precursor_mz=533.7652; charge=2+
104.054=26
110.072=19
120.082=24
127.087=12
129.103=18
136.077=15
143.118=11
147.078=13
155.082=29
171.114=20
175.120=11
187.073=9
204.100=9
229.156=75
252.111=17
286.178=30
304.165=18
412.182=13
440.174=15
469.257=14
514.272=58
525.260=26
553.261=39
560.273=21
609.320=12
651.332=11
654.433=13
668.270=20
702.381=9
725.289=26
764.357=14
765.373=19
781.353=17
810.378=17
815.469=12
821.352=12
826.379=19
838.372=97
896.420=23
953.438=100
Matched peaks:
imm. M 104.054
imm. H 110.072
GP-CO internal 127.087
a2 143.118
GP internal 155.082
b2 171.114
y2 229.156
NH internal 252.111
y3 286.178
GMNH internal 440.174
y5 514.272
a5 525.260
b5 553.261
y6 651.332
y7 765.373
b7 781.353
a8 810.378
b8-NH3 821.352
b8 838.372
y8 896.420
y9 953.438
Possible sequences:
- LGMNHPMGPL [near certain, 99%]
Mods: none | Chemical formula: C46H75N13O12S2 | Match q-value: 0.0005 | Observed mass: 1065.516 Da | Specificity: one end was not made by the enzyme | Residues the ladder does not order: P6-M7, P9-L10

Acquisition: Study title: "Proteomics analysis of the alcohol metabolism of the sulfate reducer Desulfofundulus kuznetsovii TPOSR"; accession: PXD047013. Sample: Desulfofundulus sp. TPOSR. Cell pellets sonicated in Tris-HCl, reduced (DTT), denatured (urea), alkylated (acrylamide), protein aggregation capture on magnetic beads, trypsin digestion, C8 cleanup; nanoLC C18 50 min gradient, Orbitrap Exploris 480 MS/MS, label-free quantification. Recorded for this sample: strain: TPOSR (DSM 110707); genome: GCF_011393055.1; material: cells; treatment: methanol (20 mM) as electron donor; time: mid-exponential phase. Proteolysis: trypsin. The spectra come from Orbitrap Exploris 480, and fragmentation was by HCD.